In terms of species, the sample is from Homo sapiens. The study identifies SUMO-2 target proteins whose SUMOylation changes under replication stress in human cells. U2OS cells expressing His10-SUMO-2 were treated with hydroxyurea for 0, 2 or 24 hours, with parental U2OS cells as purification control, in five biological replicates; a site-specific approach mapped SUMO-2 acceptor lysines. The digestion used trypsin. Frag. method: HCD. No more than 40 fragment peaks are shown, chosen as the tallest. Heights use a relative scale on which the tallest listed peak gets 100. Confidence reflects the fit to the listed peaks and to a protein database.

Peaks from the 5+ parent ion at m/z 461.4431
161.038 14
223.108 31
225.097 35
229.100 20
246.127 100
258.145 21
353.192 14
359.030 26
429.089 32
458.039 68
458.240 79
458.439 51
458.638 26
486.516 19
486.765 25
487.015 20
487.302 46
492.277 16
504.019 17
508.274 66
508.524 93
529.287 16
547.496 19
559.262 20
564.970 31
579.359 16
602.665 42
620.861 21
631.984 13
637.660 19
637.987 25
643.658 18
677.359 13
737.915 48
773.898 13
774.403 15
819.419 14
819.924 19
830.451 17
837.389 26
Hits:
  C(+57.02)ISHLHRTELHGRMISVEK (prob. 0.60)
Precursor neutral mass: 2302.179 Da
Fragment annotation:
161.038 14 n/a
223.108 31 n/a
225.097 35 n/a
229.100 20 n/a
246.127 100 a2
258.145 21 y2-H2O
353.192 14 n/a
359.030 26 n/a
429.089 32 n/a
458.039 68 precursor-NH3^5
458.240 79 precursor-NH3^5 isotope
458.439 51 precursor-NH3^5 2nd isotope
458.638 26 precursor-NH3^5 3rd isotope
486.516 19 n/a
486.765 25 n/a
487.015 20 n/a
487.302 46 n/a
492.277 16 n/a
504.019 17 n/a
508.274 66 n/a
508.524 93 n/a
529.287 16 n/a
547.496 19 n/a
559.262 20 b9-NH3++
564.970 31 y14+++
579.359 16 n/a
602.665 42 y15+++
620.861 21 n/a
631.984 13 n/a
637.660 19 n/a
637.987 25 n/a
643.658 18 b16+++
677.359 13 y17+++
737.915 48 n/a
773.898 13 n/a
774.403 15 n/a
819.419 14 n/a
819.924 19 n/a
830.451 17 n/a
837.389 26 n/a